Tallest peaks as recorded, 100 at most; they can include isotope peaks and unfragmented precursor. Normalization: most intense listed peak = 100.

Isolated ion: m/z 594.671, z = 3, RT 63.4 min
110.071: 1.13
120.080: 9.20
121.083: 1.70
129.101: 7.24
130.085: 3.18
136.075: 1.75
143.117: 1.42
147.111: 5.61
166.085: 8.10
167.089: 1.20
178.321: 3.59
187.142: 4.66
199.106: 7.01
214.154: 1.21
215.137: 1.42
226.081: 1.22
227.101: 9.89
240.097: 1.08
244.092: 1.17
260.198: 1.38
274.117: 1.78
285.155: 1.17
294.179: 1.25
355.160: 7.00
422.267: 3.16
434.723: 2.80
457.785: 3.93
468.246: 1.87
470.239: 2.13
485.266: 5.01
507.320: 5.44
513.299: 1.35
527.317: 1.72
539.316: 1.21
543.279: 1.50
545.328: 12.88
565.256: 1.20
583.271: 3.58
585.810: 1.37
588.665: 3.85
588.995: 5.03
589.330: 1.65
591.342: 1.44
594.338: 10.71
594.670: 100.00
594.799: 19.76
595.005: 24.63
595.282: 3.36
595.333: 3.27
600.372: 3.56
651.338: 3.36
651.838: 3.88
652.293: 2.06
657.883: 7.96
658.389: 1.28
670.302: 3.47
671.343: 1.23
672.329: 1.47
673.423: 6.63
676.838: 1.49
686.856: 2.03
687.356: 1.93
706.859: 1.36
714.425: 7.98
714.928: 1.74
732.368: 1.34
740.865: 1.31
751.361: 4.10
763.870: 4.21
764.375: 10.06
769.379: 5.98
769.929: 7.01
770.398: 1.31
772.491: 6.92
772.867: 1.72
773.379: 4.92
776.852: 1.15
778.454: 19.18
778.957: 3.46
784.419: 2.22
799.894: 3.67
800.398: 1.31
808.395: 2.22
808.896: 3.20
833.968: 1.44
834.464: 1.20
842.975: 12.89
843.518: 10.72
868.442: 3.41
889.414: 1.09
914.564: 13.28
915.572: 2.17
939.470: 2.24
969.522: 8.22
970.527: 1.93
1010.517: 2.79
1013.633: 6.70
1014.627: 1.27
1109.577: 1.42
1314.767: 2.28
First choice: PEQLDSVVAAVKPTSLK
Chance of being right: 99%
Next best: -
Modified residues: none
Chemical formula: C79H136N20O26
Backbone bonds with an ion: 14 of 16
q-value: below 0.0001
Cleavage: one end was not made by the enzyme
Stretches of unproven order: P13-S15
Fragment assignments:
parent³⁺: 594.670
parent³⁺ iso1: 595.005
y15²⁺: 778.454
y9: 914.564
y16²⁺: 842.975
y5: 545.328
b2: 227.101
y14²⁺: 714.425
y13²⁺: 657.883
y1-H2O: 129.101
a2: 199.106
b3: 355.160
y7: 772.491
y10: 1013.633
y6: 673.423
y1: 147.111
y10²⁺: 507.320
parent-NH3³⁺: 588.995
b7-H2O: 751.361
y9²⁺: 457.785
parent-H2O³⁺: 588.665
b5: 583.271
y12²⁺: 600.372
b6: 670.302
y15²⁺ iso1: 778.957
b8: 868.442
y1-NH3: 130.085
y8²⁺: 422.267
b10: 1010.517
y13: 1314.767
b9: 939.470
y9 iso1: 915.572
b6-H2O: 652.293
b4: 468.246
y14²⁺ iso1: 714.928
y5-H2O: 527.317
parent-NH3³⁺ iso1: 589.330
y16-H2O²⁺: 833.968
b11: 1109.577
y2: 260.198
y13²⁺ iso1: 658.389
b5-H2O: 565.256
y16-H2O²⁺ iso1: 834.464

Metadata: Organisms in this study: Yarrowia lipolytica and Rhodotorula toruloides. Recorded for this sample: strain: IFO0880; material: cells; method: label-free data-dependent acquisition, Orbitrap Fusion Lumos. Protease for the digest: trypsin. Fragmentation by HCD.